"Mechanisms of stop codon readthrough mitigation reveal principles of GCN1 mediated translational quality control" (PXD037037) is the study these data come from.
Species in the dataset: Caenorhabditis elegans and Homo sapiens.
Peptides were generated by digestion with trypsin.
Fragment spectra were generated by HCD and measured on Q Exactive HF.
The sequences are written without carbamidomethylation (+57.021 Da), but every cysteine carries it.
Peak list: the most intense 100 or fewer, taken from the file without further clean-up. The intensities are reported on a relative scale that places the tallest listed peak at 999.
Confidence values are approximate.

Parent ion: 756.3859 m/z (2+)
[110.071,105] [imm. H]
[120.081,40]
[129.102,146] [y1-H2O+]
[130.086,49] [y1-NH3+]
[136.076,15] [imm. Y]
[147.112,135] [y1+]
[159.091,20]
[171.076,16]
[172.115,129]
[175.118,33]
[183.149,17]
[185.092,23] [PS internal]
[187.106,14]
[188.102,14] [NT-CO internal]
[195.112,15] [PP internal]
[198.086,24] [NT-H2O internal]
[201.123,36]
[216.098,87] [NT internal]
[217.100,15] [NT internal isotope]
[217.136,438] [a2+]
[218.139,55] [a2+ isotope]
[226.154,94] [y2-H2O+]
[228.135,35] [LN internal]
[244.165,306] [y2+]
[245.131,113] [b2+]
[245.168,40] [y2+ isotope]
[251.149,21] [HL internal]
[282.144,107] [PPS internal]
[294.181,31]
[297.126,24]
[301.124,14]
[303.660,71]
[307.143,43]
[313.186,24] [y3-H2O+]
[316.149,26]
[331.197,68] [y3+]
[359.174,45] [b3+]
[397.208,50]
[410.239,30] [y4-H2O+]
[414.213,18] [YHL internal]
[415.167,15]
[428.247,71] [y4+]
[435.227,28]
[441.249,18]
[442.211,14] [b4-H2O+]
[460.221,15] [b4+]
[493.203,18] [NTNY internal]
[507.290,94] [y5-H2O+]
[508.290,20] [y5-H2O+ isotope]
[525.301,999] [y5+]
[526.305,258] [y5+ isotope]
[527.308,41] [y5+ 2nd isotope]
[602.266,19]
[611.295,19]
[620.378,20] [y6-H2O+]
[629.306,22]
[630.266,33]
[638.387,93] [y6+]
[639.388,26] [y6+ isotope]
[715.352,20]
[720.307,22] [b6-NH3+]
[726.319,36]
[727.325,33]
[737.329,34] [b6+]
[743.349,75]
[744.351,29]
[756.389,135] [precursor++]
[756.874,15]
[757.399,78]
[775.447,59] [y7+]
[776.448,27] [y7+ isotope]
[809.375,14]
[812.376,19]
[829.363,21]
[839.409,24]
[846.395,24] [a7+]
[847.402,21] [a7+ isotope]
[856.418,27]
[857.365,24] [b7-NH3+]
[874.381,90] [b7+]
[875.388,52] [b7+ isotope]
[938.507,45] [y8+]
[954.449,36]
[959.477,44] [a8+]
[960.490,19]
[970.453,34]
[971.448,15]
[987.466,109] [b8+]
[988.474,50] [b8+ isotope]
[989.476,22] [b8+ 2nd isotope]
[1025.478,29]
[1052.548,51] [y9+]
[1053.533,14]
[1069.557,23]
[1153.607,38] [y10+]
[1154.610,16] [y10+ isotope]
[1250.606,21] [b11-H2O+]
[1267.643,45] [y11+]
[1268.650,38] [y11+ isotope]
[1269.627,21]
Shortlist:
#1 MLNTNYHLPPSPK (0.99)
Calculated monoisotopic mass: 1510.7602 Da | Error: -2.0 ppm | Backbone bonds with an ion: 11 of 12 | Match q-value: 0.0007 | Protein match: ATP synthase F(0) complex subunit 8 (MT-ATP8, P03928) | Organism: Homo sapiens | Precursor neutral mass: 1510.757 Da | Stretches of unproven order: M1-L2